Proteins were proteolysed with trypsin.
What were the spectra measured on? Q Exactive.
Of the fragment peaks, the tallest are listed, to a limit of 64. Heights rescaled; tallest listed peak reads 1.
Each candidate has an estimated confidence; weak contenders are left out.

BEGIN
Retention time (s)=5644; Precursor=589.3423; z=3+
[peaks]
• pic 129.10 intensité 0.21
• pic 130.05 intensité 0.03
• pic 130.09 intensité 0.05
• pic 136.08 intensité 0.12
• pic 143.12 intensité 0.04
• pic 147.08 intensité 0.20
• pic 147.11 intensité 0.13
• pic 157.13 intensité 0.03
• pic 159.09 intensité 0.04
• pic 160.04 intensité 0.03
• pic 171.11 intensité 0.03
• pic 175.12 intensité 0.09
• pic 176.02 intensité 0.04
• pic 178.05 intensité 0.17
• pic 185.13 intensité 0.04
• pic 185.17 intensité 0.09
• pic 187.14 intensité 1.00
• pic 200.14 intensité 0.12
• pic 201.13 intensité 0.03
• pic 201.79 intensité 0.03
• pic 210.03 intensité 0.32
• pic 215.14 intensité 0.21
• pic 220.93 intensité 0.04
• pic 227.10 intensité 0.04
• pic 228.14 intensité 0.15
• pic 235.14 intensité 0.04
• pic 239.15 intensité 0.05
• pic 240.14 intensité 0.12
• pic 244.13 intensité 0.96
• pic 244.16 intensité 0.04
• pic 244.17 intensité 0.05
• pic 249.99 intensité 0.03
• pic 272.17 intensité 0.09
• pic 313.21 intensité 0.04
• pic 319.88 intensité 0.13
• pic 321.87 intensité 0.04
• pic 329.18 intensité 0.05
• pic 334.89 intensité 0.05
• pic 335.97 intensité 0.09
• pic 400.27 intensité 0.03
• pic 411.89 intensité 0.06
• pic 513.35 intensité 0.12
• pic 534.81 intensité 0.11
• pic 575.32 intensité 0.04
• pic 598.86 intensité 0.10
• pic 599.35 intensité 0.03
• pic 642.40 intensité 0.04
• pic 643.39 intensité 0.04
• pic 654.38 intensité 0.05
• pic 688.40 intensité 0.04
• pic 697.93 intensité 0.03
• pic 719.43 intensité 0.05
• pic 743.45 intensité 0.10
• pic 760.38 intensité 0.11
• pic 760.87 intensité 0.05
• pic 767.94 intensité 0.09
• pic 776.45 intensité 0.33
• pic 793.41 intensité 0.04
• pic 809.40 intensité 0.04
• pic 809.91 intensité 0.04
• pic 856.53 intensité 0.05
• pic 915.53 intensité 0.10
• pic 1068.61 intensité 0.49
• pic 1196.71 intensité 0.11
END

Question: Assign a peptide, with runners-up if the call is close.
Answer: TINLQKPDITELKPR
Posterior probability: 0.99
Alternatives: none found

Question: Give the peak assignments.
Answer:
* 175.12 = y1+ +R
* 272.17 = y2+ +P
* 400.27 = y3+ +K
* 513.35 = y4+ +L
* 642.40 = y5+ +E
* 743.45 = y6+ +T
* 856.53 = y7+ +I
* 1068.61 = y9+ +PD
* 534.81 = y9++
* 1196.71 = y10+ +K
* 598.86 = y10++
* 719.43 = y12++ +LQ
* 776.45 = y13++ +N
* 215.14 = b2+ +TI
* 329.18 = b3+ +N
* 654.38 = y11-NH3++
* 767.94 = y13-NH3++
* 187.14 = a2+
* 200.14 = internal-IN-CO
* 228.14 = internal-IN

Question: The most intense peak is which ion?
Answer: The annotation at m/z 187.14 is a2+, which stands for the first 2 residues (TI), charge 1+, minus CO.

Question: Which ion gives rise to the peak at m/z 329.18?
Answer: The signal at m/z 329.18 corresponds to b3+, namely the first 3 residues (TIN), charge 1+.

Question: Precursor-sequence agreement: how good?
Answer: Theoretical m/z 589.3439; mass error -2.7 ppm.

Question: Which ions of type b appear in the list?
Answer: b2 and b3.